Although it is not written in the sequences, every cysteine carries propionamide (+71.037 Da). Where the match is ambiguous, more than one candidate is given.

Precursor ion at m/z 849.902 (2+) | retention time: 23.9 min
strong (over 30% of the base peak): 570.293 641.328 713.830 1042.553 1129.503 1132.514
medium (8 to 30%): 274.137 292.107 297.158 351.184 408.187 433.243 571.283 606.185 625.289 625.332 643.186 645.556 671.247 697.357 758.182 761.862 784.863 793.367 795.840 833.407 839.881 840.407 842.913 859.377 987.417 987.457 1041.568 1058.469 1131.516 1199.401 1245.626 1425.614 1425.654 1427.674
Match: KGEGDAATEQAAPQAPAS
Estimated probability: 90%
Elemental formula: C69H111N21O29; Explained intensity: 41%; Bond coverage: 6 of 17; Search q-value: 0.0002; Protein: Neuromodulin (GAP43, P17677); Protein positions: 113-130; Termini: one end was not made by the enzyme; Residues whose order the peaks leave open: K1-E9, P13-A15, A17-S18
Annotated peaks:
274.137	y3
297.158	b3-H2O
570.293	y6
641.328	y7
761.862	b16++
840.407	y9
859.377	b9
987.457	b10
1058.469	b11
1129.503	b12
1425.654	b15

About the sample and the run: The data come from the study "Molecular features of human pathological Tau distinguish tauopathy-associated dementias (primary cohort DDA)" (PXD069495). The biological source of the sample is Homo sapiens. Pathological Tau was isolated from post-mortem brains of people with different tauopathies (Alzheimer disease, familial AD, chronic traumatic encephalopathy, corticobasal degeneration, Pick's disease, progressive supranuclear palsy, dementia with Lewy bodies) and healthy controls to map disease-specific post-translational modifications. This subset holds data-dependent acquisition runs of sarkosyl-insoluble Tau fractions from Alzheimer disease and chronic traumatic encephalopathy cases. Recorded for this sample: material: cerebral cortex; clinical group: Alzheimer disease; extract: sarkosyl-insoluble fraction. The digestion used trypsin. What were the spectra measured on? timsTOF Pro.